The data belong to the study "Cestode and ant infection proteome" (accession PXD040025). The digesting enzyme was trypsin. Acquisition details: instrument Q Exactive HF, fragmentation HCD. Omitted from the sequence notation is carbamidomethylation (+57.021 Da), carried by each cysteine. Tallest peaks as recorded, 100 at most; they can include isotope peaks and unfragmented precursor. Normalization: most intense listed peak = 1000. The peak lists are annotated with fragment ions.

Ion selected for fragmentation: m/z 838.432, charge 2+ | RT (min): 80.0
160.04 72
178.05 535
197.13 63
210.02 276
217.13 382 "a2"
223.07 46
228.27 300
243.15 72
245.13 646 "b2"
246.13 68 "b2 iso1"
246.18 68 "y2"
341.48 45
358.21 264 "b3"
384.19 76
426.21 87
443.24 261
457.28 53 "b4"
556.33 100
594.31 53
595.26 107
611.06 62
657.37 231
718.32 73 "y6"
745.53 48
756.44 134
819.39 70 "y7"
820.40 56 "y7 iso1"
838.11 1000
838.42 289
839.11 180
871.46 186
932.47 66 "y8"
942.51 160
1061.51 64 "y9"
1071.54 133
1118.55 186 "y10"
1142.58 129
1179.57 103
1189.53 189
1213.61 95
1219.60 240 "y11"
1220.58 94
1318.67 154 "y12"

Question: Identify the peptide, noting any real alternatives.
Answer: PFIVTGELTNENDVK, 0.99

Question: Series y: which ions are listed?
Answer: y2, y6, y7, y8, y9, y10, y11 and y12.

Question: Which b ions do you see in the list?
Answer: b2, b3 and b4.

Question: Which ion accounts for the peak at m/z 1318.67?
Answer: The annotation at m/z 1318.67 is y12, which stands for the last 12 residues (VTGELTNENDVK), charge 1+.

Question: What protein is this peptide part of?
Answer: Tetratricopeptide repeat protein 27 (DBV15_06503, A0A4V3S9N8, Temnothorax longispinosus), residues 785 to 799.